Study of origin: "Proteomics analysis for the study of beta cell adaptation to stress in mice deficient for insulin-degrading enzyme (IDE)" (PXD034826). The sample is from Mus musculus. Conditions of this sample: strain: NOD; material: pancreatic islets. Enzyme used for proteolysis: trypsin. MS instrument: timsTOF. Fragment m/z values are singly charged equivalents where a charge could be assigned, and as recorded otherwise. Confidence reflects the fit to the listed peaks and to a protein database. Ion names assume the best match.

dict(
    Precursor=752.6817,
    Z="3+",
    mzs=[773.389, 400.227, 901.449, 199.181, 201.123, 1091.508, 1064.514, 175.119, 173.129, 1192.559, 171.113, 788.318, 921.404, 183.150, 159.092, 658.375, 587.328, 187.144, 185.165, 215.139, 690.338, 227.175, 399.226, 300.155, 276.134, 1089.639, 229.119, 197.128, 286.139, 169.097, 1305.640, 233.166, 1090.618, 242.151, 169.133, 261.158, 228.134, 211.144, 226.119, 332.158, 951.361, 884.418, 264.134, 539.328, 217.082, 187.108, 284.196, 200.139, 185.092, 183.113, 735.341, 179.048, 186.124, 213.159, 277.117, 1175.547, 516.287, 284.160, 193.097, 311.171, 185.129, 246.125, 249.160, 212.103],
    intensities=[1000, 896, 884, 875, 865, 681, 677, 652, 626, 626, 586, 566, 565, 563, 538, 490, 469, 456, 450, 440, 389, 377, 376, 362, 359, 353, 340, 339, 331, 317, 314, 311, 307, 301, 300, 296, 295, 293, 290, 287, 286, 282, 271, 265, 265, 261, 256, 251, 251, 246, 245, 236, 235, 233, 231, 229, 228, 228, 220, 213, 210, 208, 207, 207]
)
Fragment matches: y_1 = 175.119; b_2 = 276.134; int(PAY) = 332.158; y_4 = 516.287; y_5 = 587.328; y_6 = 658.375; y_7 = 773.389; b_8 = 788.318; y_8-NH3 = 884.418; y_8 = 901.449; y_9 = 1064.514; y_10-NH3 = 1175.547; y_10 = 1192.559; y_11 = 1305.640
Putative IDs:
* FQGDGDPAYLQYQDAANNLR 99%
Modifications: none | Calculated mass: 2255.0243 Da | Mass error: -0.5 ppm | Matched intensity: 28% | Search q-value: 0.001 | Measured neutral mass: 2255.023 Da | Stretches of unproven order: F1-Q2, G3-A8, N17-L19